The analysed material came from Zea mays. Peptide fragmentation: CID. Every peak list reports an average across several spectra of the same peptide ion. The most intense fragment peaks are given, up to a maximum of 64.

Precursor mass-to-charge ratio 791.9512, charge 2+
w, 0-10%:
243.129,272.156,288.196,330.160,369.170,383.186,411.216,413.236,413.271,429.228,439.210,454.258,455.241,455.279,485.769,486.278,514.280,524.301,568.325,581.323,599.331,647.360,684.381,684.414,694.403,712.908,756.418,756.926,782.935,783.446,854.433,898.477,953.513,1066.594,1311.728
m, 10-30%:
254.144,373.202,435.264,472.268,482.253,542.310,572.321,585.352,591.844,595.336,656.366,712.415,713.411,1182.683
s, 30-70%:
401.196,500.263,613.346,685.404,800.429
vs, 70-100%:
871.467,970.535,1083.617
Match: ASLEVLVADLHFLR (prob. 0.99)
Modified residues: none; Calculated mass: 1581.8879 Da; Intensity explained: 92%
Assignments:
288.196: y2
435.264: y3
572.321: y4
685.404: y5
800.429: y6
871.467: y7
970.535: y8
485.769: y8²⁺
1083.617: y9
542.310: y9²⁺
1182.683: y10
591.844: y10²⁺
1311.728: y11
656.366: y11²⁺
712.908: y12²⁺
756.418: y13²⁺
272.156: b3
401.196: b4
500.263: b5
613.346: b6
712.415: b7
783.446: b8
898.477: b9
854.433: y7-NH3
953.513: y8-NH3
1066.594: y9-NH3
647.360: y11-H2O²⁺
254.144: b3-H2O
383.186: b4-H2O
482.253: b5-H2O
595.336: b6-H2O
694.403: b7-H2O
373.202: a4
472.268: a5
585.352: a6
684.414: a7
782.935: precursor-H2O²⁺
243.129: internal LE
330.160: internal SLE
429.228: internal SLEV
455.279: internal LEVL
486.278: y8²⁺ isotope
713.411: y12²⁺ isotope
756.926: y13²⁺ isotope